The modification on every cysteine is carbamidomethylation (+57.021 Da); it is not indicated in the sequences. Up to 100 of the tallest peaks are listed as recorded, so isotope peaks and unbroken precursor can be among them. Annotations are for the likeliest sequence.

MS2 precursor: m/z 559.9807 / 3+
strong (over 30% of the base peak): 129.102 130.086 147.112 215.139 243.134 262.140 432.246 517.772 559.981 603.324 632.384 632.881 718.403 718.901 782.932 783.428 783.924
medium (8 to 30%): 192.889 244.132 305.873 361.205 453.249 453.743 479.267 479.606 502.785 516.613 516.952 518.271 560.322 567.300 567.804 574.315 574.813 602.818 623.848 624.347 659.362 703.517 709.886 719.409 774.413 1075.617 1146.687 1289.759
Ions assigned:
m/z 147.112: y1
m/z 262.140: y2
m/z 361.205: y3
m/z 432.246: y4
m/z 632.384: y12 2+
m/z 718.403: y14 2+
m/z 782.932: y15 2+
m/z 243.134: b2
m/z 517.772: b10 2+
m/z 574.315: b11 2+
m/z 623.848: b12 2+
m/z 659.362: b13 2+
m/z 129.102: y1-H2O
m/z 130.086: y1-NH3
m/z 244.132: y2-H2O
m/z 709.886: y14-NH3 2+
m/z 774.413: y15-NH3 2+
m/z 215.139: a2
m/z 559.981: precursor 3+
m/z 518.271: b10 2+ isotope
m/z 574.813: b11 2+ isotope
m/z 624.347: b12 2+ isotope
m/z 632.881: y12 2+ isotope
m/z 718.901: y14 2+ isotope
m/z 719.409: y14 2+ 2nd isotope
m/z 783.428: y15 2+ isotope
m/z 783.924: y15 2+ 2nd isotope
Possible identities:
- IEGDHGARVVLVAVDK (confidence 0.99)
Modified residues: none
Precursor mass error: -0.4 ppm
Species: Homo sapiens
Order not shown by the fragments: G3-D4, H5-V10

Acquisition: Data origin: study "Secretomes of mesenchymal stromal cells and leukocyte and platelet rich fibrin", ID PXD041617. Organism: Homo sapiens. Sample details: material: L-PRF conditioned medium; extract: conditioned medium, 3 kDa ultrafiltration. Cleavage enzyme: trypsin. Run on LTQ Orbitrap Elite, fragmented with HCD.